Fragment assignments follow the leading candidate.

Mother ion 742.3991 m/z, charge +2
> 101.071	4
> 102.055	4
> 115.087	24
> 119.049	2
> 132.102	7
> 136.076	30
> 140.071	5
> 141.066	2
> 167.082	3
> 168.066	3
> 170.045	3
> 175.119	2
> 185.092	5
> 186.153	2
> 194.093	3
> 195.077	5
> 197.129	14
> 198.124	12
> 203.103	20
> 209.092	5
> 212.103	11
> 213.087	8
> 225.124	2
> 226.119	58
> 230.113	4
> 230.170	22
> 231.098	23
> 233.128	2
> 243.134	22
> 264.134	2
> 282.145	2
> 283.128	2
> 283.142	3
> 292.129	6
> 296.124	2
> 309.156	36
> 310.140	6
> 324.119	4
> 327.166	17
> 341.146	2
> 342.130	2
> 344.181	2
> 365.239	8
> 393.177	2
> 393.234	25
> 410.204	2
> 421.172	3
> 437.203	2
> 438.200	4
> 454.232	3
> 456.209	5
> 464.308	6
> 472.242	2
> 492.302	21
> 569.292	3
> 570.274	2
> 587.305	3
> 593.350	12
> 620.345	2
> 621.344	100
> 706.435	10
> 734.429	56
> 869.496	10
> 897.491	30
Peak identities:
132.102	y1+
587.305	y5+
393.234	b1+
492.302	b2+
621.344	b3+
734.429	b4+
897.491	b5+
243.134	y2-H2O+
344.181	y3-H2O+
472.242	y4-H2O+
569.292	y5-H2O+
570.274	y5-NH3+
365.239	a1+
464.308	a2+
593.350	a3+
706.435	a4+
869.496	a5+
198.124	internal PQ-CO
203.103	internal TE-CO
212.103	internal QT-H2O
213.087	internal TE-H2O
226.119	internal PQ
230.113	internal QT
231.098	internal TE
309.156	internal PQT-H2O
327.166	internal PQT
456.209	internal PQTE
101.071	Q immonium
102.055	E immonium
136.076	Y immonium
230.170	cleaved tag
Matches:
#1 (tmt)-YVEIYPQTEL: 99%
Modifications: a TMT 6/10/11-plex tag on the N-terminus
Theoretical neutral mass: 1482.7809 Da
Matched intensity: 82%
Backbone bonds with an ion: 6 of 9
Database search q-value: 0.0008
Protein match: Cerebral dopamine neurotrophic factor (Cdnf, Q8CC36)
Taxon: Mus musculus
Neutral mass: 1482.784 Da
Residues whose order the peaks leave open: P6-E9

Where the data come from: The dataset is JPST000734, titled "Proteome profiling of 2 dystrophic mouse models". Organism: Mus musculus. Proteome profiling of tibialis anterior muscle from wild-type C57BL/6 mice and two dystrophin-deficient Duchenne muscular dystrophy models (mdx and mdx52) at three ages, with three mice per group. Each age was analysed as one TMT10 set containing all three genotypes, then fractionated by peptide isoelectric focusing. Proteolytic enzyme: trypsin. Instrument = Q Exactive; fragmentation = HCD.